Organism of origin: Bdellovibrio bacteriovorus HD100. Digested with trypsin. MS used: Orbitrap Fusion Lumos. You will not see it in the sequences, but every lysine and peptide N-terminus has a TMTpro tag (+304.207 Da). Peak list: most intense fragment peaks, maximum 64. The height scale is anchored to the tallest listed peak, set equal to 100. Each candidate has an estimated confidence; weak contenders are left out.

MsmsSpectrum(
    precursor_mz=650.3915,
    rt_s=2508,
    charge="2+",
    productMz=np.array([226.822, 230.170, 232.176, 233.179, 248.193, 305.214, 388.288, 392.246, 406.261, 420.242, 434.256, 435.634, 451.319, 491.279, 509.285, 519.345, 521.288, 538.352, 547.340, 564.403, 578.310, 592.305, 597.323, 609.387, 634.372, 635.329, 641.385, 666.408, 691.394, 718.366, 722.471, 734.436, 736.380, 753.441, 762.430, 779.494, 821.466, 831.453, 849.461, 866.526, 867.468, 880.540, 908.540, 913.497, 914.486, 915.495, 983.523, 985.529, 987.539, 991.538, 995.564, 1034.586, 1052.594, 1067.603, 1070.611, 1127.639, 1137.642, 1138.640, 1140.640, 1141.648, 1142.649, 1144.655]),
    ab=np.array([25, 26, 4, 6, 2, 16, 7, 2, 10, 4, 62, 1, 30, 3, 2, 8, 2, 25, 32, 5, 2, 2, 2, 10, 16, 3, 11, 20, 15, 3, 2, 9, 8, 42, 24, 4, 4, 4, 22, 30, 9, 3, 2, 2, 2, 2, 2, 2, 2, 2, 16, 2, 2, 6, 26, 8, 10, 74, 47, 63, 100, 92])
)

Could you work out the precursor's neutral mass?
Multiplying (m/z − 1.00728) by 2 gives a neutral mass of 1298.768 Da.

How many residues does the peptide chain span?
The peptide is 7 residues long.

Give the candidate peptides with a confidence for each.
EISGASK
Confidence: almost certain, 99%

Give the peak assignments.
434.256  b1
753.441  y5
547.340  b2
866.526  y6
451.319  y1
538.352  y2
762.430  b5
849.461  b6
666.408  y4
634.372  b3
305.214  intact tag
691.394  b4
641.385  p-H2O²⁺
406.261  a1
609.387  y3
734.436  a5
519.345  a2
821.466  a6
831.453  b6-H2O

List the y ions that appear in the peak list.
y1, y2, y3, y4, y5 and y6.

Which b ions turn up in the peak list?
b1, b2, b3, b4, b5 and b6.